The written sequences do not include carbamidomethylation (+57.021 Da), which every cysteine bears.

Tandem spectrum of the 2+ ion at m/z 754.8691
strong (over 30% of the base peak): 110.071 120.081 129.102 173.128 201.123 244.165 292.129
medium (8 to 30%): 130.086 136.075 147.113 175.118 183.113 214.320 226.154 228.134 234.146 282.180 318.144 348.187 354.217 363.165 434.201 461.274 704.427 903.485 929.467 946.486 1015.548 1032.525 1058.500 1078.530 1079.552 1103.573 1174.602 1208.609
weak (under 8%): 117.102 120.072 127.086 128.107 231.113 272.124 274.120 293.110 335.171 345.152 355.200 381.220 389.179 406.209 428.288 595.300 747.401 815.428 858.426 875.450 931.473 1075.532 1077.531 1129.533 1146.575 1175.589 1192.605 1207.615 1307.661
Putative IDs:
1. SGFAAEAQDK[+43.0058]INSK [good, 90%]
Monoisotopic mass: 1507.7267 Da
Mass error: -2.0 ppm
Share of listed intensity explained: 41%
Backbone bonds with an ion: 10 of 13
Annotated peaks: {"imm. F": 120.081, "b3": 292.129, "y1-H2O": 129.102, "y3": 348.187, "y1": 147.113, "y4": 461.274, "b4": 363.165, "y8-NH3": 929.467, "y1-NH3": 130.086, "y8": 946.486, "b5": 434.201, "y2": 234.146, "y9-NH3": 1058.500, "y9": 1075.532, "internal-AAE": 272.124, "y7": 875.450, "b3-H2O": 274.120, "y7-NH3": 858.426, "a5": 406.209, "y10": 1146.575, "b4-H2O": 345.152, "y6": 747.401, "y10-NH3": 1129.533, "a4": 335.171}

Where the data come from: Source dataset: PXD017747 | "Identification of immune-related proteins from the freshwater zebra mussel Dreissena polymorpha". Sample source (organism): Dreissena polymorpha. Digestion: trypsin. What were the spectra measured on? Q Exactive HF.